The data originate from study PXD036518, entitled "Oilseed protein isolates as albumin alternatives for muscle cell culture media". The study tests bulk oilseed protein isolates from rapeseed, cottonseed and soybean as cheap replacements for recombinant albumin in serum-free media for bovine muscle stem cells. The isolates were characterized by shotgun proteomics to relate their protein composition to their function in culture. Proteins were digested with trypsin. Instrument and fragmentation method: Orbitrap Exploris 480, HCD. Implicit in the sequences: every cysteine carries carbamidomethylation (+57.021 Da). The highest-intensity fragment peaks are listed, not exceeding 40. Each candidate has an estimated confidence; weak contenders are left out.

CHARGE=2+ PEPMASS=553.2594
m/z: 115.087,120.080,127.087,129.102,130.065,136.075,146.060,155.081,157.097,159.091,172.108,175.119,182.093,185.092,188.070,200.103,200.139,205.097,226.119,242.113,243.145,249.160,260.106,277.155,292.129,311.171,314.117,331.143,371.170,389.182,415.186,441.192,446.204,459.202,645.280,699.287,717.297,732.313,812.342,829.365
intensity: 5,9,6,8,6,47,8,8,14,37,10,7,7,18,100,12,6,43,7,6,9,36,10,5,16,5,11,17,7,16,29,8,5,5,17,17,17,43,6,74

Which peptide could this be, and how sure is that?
{"IYPSFCYR": "confident"}

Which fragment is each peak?
175.12 y1, 645.28 y4, 732.31 y5, 829.37 y6, 415.19 y6^2, 277.16 b2, 812.34 y6-NH3, 249.16 a2, 120.08 imm F, 136.08 imm Y

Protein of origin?
Uncharacterized protein (HID58_010205, A0ABQ8DUS9, Brassica napus), residues 1009 to 1016; it is shared, with other genes numbering 2.

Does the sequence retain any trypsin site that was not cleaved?
The peptide contains none.

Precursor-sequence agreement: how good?
Theoretical m/z = 553.2604, thus error = -1.8 ppm.

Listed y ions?
y1, y4, y5 and y6.